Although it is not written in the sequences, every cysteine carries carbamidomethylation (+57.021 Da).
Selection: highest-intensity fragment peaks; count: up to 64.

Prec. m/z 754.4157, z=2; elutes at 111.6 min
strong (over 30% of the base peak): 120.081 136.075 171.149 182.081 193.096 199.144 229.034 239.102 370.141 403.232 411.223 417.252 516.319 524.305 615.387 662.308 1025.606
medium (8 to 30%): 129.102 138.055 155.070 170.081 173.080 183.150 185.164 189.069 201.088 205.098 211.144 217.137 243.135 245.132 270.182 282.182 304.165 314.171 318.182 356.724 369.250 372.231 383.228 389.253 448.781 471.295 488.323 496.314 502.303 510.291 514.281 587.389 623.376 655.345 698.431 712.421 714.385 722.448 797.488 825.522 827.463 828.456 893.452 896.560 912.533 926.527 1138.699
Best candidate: VVIGFVPLAEIMGY (confident, 99%)
PTMs: none
Formula: C73H114N14O18S
Error: +0.8 ppm
Explained intensity: 60%
From protein: Ribosome-releasing factor 2, mitochondrial (GFM2, Q969S9)
Observed mass: 1506.817 Da
Cleavage: one end was not made by the enzyme
Residues the ladder does not order: I3-G4, P7-L8
Peak assignments:
120.08 F immonium
136.08 Y immonium
171.15 a2
182.08 y1
199.14 b2
239.10 y2
270.18 int VIG
282.18 int PLA
304.17 int GFV
314.17 int LAE
318.18 int IGF
369.25 b4
370.14 y3
411.22 int PLAE
417.25 int VIGF
488.32 a5
516.32 b5
524.31 int PLAEI
587.39 a6
615.39 b6
655.35 int PLAEIM
825.52 b8
893.45 y8
896.56 b9
1025.61 b10
1138.70 b11

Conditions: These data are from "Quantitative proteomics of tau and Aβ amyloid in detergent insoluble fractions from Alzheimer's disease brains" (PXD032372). Biological source: Homo sapiens. Cleaved with trypsin. Fragmentation was carried out by HCD, with Orbitrap Eclipse as the instrument.